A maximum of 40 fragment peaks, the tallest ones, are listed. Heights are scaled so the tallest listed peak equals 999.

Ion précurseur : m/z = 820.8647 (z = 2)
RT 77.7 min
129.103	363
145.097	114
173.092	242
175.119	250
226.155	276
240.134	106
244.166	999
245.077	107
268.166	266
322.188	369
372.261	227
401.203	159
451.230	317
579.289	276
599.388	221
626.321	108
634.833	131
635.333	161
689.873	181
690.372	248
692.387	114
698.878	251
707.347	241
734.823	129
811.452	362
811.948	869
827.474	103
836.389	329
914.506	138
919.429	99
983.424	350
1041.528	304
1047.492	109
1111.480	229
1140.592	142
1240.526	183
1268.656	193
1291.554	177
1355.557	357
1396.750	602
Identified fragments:
ion	m/z
y_1 +R	175.12
y_2 +F	322.19
y_3 +E	451.23
y_4 +Q	579.29
y_5 +Q	707.35
y_6 +E	836.39
y_7 +M(+15.99)	983.42
y_8 +Q	1111.48
y_9 +E	1240.53
y_10 +D	1355.56
y_11^2+ +I	734.82
b_2 +AT	173.09
b_4 +ID	401.20
y_7-CH4SO	919.43
y_8-CH4SO	1047.49
y_10-CH4SO	1291.55
b_3-H2O	268.17
a_2	145.10
Interpretation: ATIDEQM(+15.99)EQQEFR
Assignment confidence: 99%
Not ruled out: n/a
Modified residues: oxidation on M7
Calculated monoisotopic mass: 1639.7148 Da
Mass error: +0.0 ppm
Share of listed intensity explained: 40%
Backbone bonds with an ion: 11 of 12
Neutral mass: 1639.715 Da
Likely also present: QFLFRPHDVQKPK (2+, m/z 820.46): y_2 244.17, y_3 372.26, y_5 599.39, b_5 692.39, b_8 1041.53, b_9 1140.59, b_10 1268.66, b_11 1396.75

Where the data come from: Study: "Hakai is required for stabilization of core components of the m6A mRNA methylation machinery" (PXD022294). Derived from Drosophila melanogaster. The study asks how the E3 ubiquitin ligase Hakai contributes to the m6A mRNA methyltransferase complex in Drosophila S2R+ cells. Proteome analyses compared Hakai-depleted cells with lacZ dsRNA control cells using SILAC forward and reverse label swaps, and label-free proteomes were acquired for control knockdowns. The sample: strain: S2R+; material: cells; genotype: control knockdown (lacZ dsRNA). Digestion: trypsin. The measurements used Q Exactive Plus as the mass spectrometer and HCD for fragmentation.